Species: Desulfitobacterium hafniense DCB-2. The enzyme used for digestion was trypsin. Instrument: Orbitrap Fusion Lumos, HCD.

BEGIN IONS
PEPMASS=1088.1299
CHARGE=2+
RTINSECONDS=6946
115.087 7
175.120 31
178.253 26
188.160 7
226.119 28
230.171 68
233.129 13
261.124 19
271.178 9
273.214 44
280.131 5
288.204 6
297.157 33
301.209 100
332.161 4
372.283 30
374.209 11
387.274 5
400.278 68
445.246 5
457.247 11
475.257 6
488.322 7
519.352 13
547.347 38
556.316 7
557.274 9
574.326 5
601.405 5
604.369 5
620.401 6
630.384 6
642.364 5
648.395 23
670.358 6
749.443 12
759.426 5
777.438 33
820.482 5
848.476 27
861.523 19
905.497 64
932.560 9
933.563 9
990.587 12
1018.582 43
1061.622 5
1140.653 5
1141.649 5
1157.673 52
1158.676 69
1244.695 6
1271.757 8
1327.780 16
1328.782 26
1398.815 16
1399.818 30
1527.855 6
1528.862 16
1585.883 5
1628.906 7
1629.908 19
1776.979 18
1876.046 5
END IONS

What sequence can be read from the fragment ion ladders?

The 2+ precursor ion, m/z 1088.1299, has neutral mass 2174.245 Da.

From the C-terminus, the y series, with water plus one proton (19.018) as its origin:
y1 175.120: +156.102 = R
y2 288.204: +113.084 = L/I
y3 387.274: +99.070 = V
y4 488.322: +101.048 = T
y5 601.405: +113.083 = L/I
y7 861.523: +260.118 = a gap that may be L/I + M(+15.99), or P + Y (this step gives no order)
y8 932.560: +71.037 = A
y10 1157.673: +225.113 = a gap that may be P + Q (this step gives no order)
y12 1327.780: +170.107 = a gap that may be A + V, or G + L/I (this step gives no order)
y13 1398.815: +71.035 = A
y14 1527.855: +129.040 = E
y15 1628.906: +101.051 = T
Step from the final y ion to the whole peptide (MH+): 546.35 = residues not identified by this step

Starting from a proton (1.007), the b series reads from the N-terminus:
b1 301.209: +300.202 = A with the terminal +229.16
b2 400.278: +99.069 = V
b3 547.347: +147.069 = F
b4 648.395: +101.048 = T
b5 777.438: +129.043 = E
b6 848.476: +71.038 = A
b7 905.497: +57.021 = G
b8 1018.582: +113.085 = L/I

Combined: (tmt)-AVFTEAGL[225.113 Da]A[260.118 Da]LTVLR. These steps give only the mass of each gap. L is written for L/I.

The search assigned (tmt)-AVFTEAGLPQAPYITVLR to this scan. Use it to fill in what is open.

The gap of 225.113 is PQ, calculated 225.111.
The gap of 260.118 is PY, calculated 260.116.
Total: 2174.230 Da calculated, 2174.245 Da from the precursor.

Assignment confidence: 0.99
Ions assigned:
| m/z | ion |
|---|---|
| 175.120 | y1 |
| 288.204 | y2 |
| 387.274 | y3 |
| 488.322 | y4 |
| 601.405 | y5 |
| 861.523 | y7 |
| 932.560 | y8 |
| 1157.673 | y10 |
| 1327.780 | y12 |
| 1398.815 | y13 |
| 1527.855 | y14 |
| 1628.906 | y15 |
| 301.209 | b1 |
| 400.278 | b2 |
| 547.347 | b3 |
| 648.395 | b4 |
| 777.438 | b5 |
| 848.476 | b6 |
| 905.497 | b7 |
| 1018.582 | b8 |
| 271.178 | y2-NH3 |
| 1140.653 | y10-NH3 |
| 630.384 | b4-H2O |
| 759.426 | b5-H2O |
| 273.214 | a1 |
| 372.283 | a2 |
| 519.352 | a3 |
| 620.401 | a4 |
| 749.443 | a5 |
| 820.482 | a6 |
| 990.587 | a8 |
| 226.119 | internal-PQ |
| 233.129 | internal-PY-CO |
| 261.124 | internal-PY |
| 297.157 | internal-PQA |
| 332.161 | internal-APY |
| 374.209 | internal-PYI |
| 445.246 | internal-APYI |
| 475.257 | internal-PYIT |
| 557.274 | internal-PQAPY |
| 574.326 | internal-PYITV |
| 670.358 | internal-PQAPYI |
| 230.171 | whole tag |
| 933.563 | y8 M+1 |
| 1141.649 | y10-NH3 M+1 |
| 1158.676 | y10 M+1 |
| 1328.782 | y12 M+1 |